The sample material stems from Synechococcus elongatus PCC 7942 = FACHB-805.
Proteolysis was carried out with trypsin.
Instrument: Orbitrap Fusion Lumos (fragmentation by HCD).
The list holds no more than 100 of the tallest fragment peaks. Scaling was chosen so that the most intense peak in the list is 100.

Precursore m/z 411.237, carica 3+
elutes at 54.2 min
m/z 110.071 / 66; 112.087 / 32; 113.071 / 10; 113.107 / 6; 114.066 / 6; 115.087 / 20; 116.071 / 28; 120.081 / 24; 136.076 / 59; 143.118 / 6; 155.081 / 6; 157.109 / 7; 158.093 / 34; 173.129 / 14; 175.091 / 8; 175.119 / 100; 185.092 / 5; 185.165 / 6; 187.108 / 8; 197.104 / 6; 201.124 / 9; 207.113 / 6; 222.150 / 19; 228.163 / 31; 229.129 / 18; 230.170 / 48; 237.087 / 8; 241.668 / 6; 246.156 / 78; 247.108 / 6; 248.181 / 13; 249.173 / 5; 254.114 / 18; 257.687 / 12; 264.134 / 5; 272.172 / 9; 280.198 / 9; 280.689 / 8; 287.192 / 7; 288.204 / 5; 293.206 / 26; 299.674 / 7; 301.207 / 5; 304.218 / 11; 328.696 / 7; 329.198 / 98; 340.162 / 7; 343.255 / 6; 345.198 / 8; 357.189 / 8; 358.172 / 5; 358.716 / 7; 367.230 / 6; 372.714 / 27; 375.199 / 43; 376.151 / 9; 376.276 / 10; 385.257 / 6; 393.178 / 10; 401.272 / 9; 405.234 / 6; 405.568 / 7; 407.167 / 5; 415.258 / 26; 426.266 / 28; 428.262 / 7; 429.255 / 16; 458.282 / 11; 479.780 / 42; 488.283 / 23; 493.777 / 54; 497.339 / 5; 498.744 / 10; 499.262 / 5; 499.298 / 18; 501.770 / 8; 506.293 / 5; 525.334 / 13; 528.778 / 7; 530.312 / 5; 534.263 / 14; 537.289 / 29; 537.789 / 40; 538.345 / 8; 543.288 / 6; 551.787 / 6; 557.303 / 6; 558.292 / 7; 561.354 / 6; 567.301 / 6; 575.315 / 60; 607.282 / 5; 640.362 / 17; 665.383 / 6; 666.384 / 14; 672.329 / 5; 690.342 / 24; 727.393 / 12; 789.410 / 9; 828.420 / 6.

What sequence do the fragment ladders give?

A precursor at m/z 411.237 with charge 3+ means a neutral mass of 1230.689 Da.

y-ion ladder, read starting at the C-terminus, from H2O plus a proton (19.018):
y1 175.119: +156.101 = R
y2 246.156: +71.037 = A
y3 375.199: +129.043 = E
y4 488.283: +113.084 = L/I
y5 575.315: +87.032 = S
y6 690.342: +115.027 = D
y7 789.410: +99.068 = V
Last y -> MH+ (whole peptide): 442.29 = a mass that would fit G + R, or N + V, after taking off the terminal +229.16

Partial sequence: [442.29]VDSLEAR. Each L may be isoleucine.

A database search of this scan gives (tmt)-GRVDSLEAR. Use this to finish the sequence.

442.29 = (tmt)-GR (calculated 442.286)
Total: 1230.688 Da calculated, 1230.689 Da from the precursor.

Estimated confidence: firm
Interpreted peaks:
175.119	y1 +R
246.156	y2 +A
375.199	y3 +E
488.283	y4 +L
575.315	y5 +S
690.342	y6 +D
789.410	y7 +V
287.192	b1 +(tmt)-G
222.150	b2^2 +R
329.198	b4^2 +VD
372.714	b5^2 +S
429.255	b6^2 +L
493.777	b7^2 +E
157.109	y1-H2O
158.093	y1-NH3
229.129	y2-NH3
357.189	y3-H2O
358.172	y3-NH3
557.303	y5-H2O
558.292	y5-NH3
672.329	y6-H2O
426.266	b2-NH3
525.334	b3-NH3
640.362	b4-NH3
727.393	b5-NH3
405.234	precursor-H2O^3
173.129	internal SL-CO
201.124	internal SL
112.087	imm R-NH3
230.170	cleaved tag
405.568	precursor-H2O^3 isotope